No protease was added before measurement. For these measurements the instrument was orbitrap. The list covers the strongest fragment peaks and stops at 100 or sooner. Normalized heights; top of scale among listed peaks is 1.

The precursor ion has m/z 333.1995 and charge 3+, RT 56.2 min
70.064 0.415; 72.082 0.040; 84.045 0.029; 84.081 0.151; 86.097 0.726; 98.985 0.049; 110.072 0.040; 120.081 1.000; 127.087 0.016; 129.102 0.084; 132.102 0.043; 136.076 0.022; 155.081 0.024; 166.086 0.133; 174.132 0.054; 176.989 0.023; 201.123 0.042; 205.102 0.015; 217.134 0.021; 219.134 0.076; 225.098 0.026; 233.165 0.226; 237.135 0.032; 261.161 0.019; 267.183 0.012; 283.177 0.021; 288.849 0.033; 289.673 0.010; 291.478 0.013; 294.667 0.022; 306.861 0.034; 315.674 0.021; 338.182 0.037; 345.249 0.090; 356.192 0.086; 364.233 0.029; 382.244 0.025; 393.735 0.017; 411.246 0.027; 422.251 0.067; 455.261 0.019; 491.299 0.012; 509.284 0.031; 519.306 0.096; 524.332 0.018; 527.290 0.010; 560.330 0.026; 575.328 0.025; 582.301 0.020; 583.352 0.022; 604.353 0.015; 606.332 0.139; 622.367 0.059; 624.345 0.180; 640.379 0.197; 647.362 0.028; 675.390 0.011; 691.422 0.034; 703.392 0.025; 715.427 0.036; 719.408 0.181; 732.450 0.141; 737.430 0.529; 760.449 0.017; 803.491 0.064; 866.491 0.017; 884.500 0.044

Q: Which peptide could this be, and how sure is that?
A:
1. LFPGKVHSL, probability 99%

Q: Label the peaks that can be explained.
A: 132.102 (y1 +L), 219.134 (y2 +S), 356.192 (y3 +H), 455.261 (y4 +V), 583.352 (y5 +K), 640.379 (y6 +G), 737.430 (y7 +P), 884.500 (y8 +F), 261.161 (b2 +LF), 866.491 (b8), 201.123 (y2-H2O), 338.182 (y3-H2O), 283.177 (y5-H2O(2+)), 622.367 (y6-H2O), 233.165 (a2), 127.087 (internal PG-CO), 155.081 (internal PG), 225.098 (internal HS), 237.135 (internal VH), 382.244 (internal PGKV), 422.251 (internal GKVH), 519.306 (internal PGKVH), 606.332 (internal PGKVHS), 70.064 (Imm-P), 72.082 (Imm-V), 84.081 (Imm-K-NH3), 86.097 (Imm-L/I), 110.072 (Imm-H), 120.081 (Imm-F)

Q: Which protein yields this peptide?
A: tRNA (34-2'-O)-methyltransferase regulator WDR6 (WDR6, Q9NNW5), residues 433 to 441.